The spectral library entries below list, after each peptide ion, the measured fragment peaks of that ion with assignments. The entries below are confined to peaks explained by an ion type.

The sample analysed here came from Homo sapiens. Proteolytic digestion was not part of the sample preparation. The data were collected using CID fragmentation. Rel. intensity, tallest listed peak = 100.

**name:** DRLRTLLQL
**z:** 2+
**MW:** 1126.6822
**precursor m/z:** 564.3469
           #          m/e       I(rel)   Annotation
---------------------------------------------------
           1     506.8357        100.0         y8++
           2     555.8437         17.3 precursor-NH3++
           3     498.7999         12.5         b8++
           4     555.3503         12.1 precursor-H2O++
           5     851.5087         10.0       b7-NH3
           6     738.4276          9.7       b6-NH3
           7     434.7720          5.6         b7++
           8     856.5640          4.9           y7
           9     242.1496          4.6       y2-H2O
          10     498.3233          3.5     y8-NH3++
          11     255.1079          2.8       b2-NH3
          12     625.3450          2.8       b5-NH3
          13     426.2577          2.5     b7-NH3++
          14     979.5530          2.5       b8-NH3
          15     490.2868          2.4     b8-NH3++
          16     243.1352          2.4       y2-NH3
ID confidence: 99%

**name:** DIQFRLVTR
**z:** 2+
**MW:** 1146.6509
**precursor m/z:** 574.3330
           #          m/e       I(rel)   Annotation
---------------------------------------------------
           1     516.8197        100.0         y8++
           2     774.4559         12.0       y6-NH3
           3     565.8098         10.5 precursor-NH3++
           4     488.3201          8.1           y4
           5     902.5222          6.6       y7-NH3
           6     973.5358          6.3           b8
           7     201.1196          5.2           a2
           8     508.3057          4.8     y8-NH3++
           9     872.4912          4.8           b7
          10     627.3909          3.8       y5-NH3
          11     451.7651          3.4     y7-NH3++
          12     375.2344          3.0           y3
ID confidence: 99%

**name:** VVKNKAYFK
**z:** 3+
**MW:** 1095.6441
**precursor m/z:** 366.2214
           #          m/e       I(rel)   Annotation
---------------------------------------------------
           1     449.7604        100.0         y7++
           2     499.2946         60.0         y8++
           3     360.5453         23.5 precursor-NH3+++
           4     171.1492         20.9           a2
           5     441.2491         18.1     y7-NH3++
           6     457.2435         10.9           y3
           7     199.1440          8.0           b2
           8     528.2832          7.5           y4
           9     490.7834          7.0     y8-NH3++
          10     320.7099          6.8         b6++
          11     129.1022          5.7       y1-H2O
          12     311.7052          5.2     b6-H2O++
          13     294.1811          4.7           y2
          14     770.4189          4.4           y6
          15     371.2407          4.0 KNK internal
          16     475.7779          3.7         b8++
          17     147.1127          3.6           y1
ID confidence: 99%

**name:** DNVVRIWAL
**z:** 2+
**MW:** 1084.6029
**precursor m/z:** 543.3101
           #          m/e       I(rel)   Annotation
---------------------------------------------------
           1     477.7618        100.0         b8++
           2     883.4803         46.1           b7
           3     757.4727         40.0           y6
           4     658.4048         23.4           y5
           5     534.3048         22.2 precursor-H2O++
           6     954.5176         21.1           b8
           7     469.2483         18.6     b8-NH3++
           8     697.4003         17.1           b6
           9     329.1454         14.9           b3
          10     230.0776         13.5           b2
          11     584.3150         11.9           b5
          12     389.2185         11.0           y3
          13     856.5414          9.9           y7
          14     502.3033          7.4           y4
          15     534.7947          6.5 precursor-NH3++
          16     442.2434          5.6         b7++
          17     468.7563          3.7     b8-H2O++
          18     258.1216          3.1  WA internal
          19     301.1497          2.6           a3
          20     865.4614          2.3       b7-H2O
          21     300.1690          2.3  IW internal
ID confidence: 99%